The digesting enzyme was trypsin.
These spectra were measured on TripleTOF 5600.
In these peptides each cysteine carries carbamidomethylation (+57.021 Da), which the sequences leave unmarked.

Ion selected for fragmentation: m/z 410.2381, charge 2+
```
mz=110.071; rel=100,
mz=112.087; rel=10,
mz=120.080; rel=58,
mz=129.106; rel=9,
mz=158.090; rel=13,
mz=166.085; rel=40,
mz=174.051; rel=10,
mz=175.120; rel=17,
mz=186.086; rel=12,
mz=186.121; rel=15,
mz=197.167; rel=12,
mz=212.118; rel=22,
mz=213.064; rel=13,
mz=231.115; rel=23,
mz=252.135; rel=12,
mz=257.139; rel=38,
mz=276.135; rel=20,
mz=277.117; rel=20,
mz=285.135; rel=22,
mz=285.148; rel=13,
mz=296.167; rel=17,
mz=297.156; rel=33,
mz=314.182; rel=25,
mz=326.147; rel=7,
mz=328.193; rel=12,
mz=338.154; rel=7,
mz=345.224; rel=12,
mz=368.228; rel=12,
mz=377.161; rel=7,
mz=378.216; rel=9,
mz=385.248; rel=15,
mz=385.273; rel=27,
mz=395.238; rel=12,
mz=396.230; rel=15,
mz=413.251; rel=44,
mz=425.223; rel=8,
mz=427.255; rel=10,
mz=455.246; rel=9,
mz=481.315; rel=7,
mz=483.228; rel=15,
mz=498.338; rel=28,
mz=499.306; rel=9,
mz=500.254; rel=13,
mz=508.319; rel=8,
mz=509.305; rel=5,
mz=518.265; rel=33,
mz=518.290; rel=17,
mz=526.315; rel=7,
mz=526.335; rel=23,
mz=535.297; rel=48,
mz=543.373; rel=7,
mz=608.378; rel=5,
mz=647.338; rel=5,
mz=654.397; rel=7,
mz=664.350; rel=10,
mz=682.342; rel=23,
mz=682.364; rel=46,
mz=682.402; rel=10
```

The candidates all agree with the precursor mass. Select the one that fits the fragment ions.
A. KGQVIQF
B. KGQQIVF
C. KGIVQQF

KGQVIQF, choice A. Match counts for b and y ions: 6 for A, 4 for B and 4 for C.

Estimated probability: 98%
Peak identities:
120.080  immonium F
166.085  y1
186.121  b2
276.135  y2-18
277.117  y2-17
296.167  b3-18
297.156  b3-17
314.182  b3
395.238  b4-18
396.230  b4-17
413.251  b4
498.338  a5
508.319  b5-18
509.305  b5-17
526.335  b5
654.397  b6